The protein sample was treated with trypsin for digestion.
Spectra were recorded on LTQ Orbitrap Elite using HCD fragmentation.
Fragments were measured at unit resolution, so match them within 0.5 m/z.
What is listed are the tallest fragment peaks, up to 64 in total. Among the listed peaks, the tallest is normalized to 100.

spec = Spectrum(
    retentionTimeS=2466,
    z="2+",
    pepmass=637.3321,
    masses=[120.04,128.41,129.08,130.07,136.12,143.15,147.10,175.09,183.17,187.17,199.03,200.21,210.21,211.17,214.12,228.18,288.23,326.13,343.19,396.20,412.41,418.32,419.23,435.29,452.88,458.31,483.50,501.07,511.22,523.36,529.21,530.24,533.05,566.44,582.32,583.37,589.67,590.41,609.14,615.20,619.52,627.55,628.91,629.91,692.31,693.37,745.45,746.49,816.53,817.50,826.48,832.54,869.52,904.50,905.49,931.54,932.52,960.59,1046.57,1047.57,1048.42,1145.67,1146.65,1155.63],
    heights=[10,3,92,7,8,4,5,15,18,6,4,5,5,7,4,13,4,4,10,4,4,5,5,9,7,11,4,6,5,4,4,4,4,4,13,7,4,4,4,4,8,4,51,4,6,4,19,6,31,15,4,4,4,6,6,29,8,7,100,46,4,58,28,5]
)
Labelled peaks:
175.09  y1
288.23  y2
435.29  y3
582.32  y4
745.45  y5
816.53  y6
931.54  y7
1046.57  y8
1145.67  y9
228.18  b2
343.19  b3
458.31  b4
529.21  b5
692.31  b6
418.32  y3-NH3
210.21  b2-H2O
211.17  b2-NH3
326.13  b3-NH3
511.22  b5-H2O
200.21  a2
120.04  immonium F
136.12  immonium Y
693.37  b6+i
746.49  y5+i
817.50  y6+i
932.52  y7+i
1047.57  y8+i
1146.65  y9+i
ID: KVDDAYFFIR
Estimated probability: 0.99
Explained intensity: 60%
Protein: Small ribosomal subunit protein uS2 (rpsB, B8I6D2)
Observed mass: 1272.650 Da
Order taken from the database: none